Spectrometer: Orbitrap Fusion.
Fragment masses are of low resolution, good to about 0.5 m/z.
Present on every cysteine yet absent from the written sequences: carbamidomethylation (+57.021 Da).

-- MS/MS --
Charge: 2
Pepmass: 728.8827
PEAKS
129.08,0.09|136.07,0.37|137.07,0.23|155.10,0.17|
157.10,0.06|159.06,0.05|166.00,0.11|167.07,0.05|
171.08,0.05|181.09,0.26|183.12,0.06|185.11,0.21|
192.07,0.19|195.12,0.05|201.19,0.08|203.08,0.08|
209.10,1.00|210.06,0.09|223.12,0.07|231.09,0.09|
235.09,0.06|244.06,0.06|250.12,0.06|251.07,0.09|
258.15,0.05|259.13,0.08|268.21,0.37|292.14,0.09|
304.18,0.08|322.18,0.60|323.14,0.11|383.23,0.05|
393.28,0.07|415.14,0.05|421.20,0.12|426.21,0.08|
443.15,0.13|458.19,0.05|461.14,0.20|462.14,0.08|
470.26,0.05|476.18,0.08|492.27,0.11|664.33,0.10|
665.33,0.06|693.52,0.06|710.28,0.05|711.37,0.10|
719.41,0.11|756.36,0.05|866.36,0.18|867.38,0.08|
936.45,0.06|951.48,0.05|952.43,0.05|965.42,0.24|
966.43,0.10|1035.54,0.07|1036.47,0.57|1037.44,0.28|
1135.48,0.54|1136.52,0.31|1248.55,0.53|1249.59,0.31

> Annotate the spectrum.
y1 +R(+10.01) at 185.11, y3 +YQ at 476.18, y5 +NE at 719.41, y6 +F at 866.36, y7 +V at 965.42, y8 +A at 1036.47, y9 +V at 1135.48, y10 +L at 1248.55, y11²⁺ +H at 693.52, b2 +AH at 209.10, b3 +L at 322.18, b4 +V at 421.20, b5 +A at 492.27, y3-H2O at 458.19, b2-NH3 at 192.07, b3-H2O at 304.18, a2 at 181.09, a4 at 393.28, Y immonium at 136.07, y6 iso1 at 867.38, y7 iso1 at 966.43, y8 iso1 at 1037.44, y9 iso1 at 1136.52, y10 iso1 at 1249.59

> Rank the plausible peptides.
- AHLVAVFNEYQR(+10.01), 0.99

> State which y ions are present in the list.
y1, y3, y5, y6, y7, y8, y9, y10 and y11.

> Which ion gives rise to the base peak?
Ion b2 is the peak at m/z 209.10: the first 2 residues (AH), charge 1+.

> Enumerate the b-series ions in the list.
b2, b3, b4 and b5.